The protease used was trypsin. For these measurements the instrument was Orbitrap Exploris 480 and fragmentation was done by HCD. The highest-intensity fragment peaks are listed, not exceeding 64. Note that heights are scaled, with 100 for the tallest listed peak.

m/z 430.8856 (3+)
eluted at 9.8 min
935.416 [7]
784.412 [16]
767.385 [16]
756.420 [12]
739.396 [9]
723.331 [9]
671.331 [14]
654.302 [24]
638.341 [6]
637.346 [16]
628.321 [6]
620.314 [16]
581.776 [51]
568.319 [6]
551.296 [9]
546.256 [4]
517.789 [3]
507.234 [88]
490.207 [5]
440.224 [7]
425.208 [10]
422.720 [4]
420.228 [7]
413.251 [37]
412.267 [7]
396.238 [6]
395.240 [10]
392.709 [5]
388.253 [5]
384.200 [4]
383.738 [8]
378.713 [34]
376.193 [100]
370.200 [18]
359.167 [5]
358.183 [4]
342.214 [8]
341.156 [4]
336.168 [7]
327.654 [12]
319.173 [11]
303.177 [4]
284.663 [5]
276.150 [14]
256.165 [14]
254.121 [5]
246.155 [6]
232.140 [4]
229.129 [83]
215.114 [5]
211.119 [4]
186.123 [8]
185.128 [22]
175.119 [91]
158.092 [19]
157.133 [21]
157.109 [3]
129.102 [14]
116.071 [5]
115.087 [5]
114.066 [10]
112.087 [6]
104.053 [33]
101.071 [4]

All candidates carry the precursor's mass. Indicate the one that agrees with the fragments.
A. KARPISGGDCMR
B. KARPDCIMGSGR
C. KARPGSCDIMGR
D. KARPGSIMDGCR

B, sequence KARPDCIMGSGR. Number of matched b and y ions: 4 for A, 16 for B, 5 for C and 4 for D.

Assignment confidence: high, 99%
Matched peaks: imm. M at 104.053 | imm. R-NH3 at 112.087 | y1-H2O at 157.109 | y1-NH3 at 158.092 | y1 at 175.119 | y2-NH3 at 215.114 | y2 at 232.140 | y5++ at 254.121 | b5-NH3++ at 276.150 | b5++ at 284.663 | y3 at 319.173 | b6-NH3++ at 327.654 | b6++ at 336.168 | y4-H2O at 358.183 | y4-NH3 at 359.167 | y4 at 376.193 | b7-NH3++ at 384.200 | b7++ at 392.709 | p-NH3+++ at 425.208 | internal ARPD at 440.224 | y5-NH3 at 490.207 | y5 at 507.234 | y10++ at 546.256 | b5-NH3 at 551.296 | b5 at 568.319 | y11++ at 581.776 | y6 at 620.314 | b6-NH3 at 654.302 | b6 at 671.331 | y7 at 723.331 | a7 at 756.420 | b7-NH3 at 767.385 | b7 at 784.412